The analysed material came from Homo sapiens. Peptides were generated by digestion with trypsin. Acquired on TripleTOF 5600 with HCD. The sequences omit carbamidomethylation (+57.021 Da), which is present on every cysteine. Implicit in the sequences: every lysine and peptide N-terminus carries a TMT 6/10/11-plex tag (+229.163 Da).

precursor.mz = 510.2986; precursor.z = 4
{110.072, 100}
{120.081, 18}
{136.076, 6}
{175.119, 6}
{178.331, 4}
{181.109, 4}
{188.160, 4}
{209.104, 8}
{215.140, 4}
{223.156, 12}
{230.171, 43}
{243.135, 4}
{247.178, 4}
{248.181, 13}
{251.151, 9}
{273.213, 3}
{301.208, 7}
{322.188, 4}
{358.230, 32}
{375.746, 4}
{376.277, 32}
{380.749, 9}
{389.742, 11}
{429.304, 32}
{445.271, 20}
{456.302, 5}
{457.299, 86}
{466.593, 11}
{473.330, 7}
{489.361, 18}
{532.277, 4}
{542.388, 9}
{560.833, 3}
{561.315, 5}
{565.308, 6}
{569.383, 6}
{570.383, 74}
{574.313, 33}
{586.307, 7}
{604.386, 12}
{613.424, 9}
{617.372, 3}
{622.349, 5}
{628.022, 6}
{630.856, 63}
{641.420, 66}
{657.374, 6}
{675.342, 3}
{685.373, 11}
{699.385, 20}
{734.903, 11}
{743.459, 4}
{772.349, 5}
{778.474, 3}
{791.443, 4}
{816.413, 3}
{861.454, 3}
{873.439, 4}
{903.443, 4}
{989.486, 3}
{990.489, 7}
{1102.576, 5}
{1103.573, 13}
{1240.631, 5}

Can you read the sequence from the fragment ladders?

Precursor (4+) at m/z 510.2986: neutral mass 2037.165 Da.

Reading from the C-terminal end, the y series starts at water plus a proton (19.018):
y1 376.277: +357.259 = K(+229.16)
y2 489.361: +113.084 = L/I
y3 604.386: +115.025 = D
From the last y ion to the intact peptide (MH+): 1433.79 = an unassigned stretch

The b series is read from the N-terminus and starts from a proton (1.007):
b1 301.208: +300.201 = A with the terminal +229.16
b2 358.230: +57.022 = G
b3 457.299: +99.069 = V
b4 570.383: +113.084 = L/I
b5 641.420: +71.037 = A
b6 778.474: +137.054 = H

The complement of y 604.386 lies 656.32 from b 778.474: an unassigned stretch

What the steps support is AGVLAH[656.32]DLK; they leave the rest open. Any L could be I.

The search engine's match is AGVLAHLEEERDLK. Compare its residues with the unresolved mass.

The gap of 656.32 is LEEER, calculated 656.313.
Peptide mass: 2037.162 Da (calculated).

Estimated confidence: 99%
Annotation: 376.277 y1, 489.361 y2, 604.386 y3, 380.749 y4++, 445.271 y5++, 574.313 y7++, 630.856 y8++, 699.385 y9++, 466.593 y9+++, 734.903 y10++, 791.443 y11++, 301.208 b1, 358.230 b2, 457.299 b3, 570.383 b4, 641.420 b5, 778.474 b6, 389.742 b6++, 743.459 y4-NH3, 565.308 y7-H2O++, 273.213 a1, 429.304 a3, 542.388 a4, 613.424 a5, 181.109 internal AH-CO, 209.104 internal AH, 215.140 internal LE-CO, 223.156 internal HL-CO, 243.135 internal LE, 251.151 internal HL, 322.188 internal LAH, 110.072 immonium H, 230.171 tag ion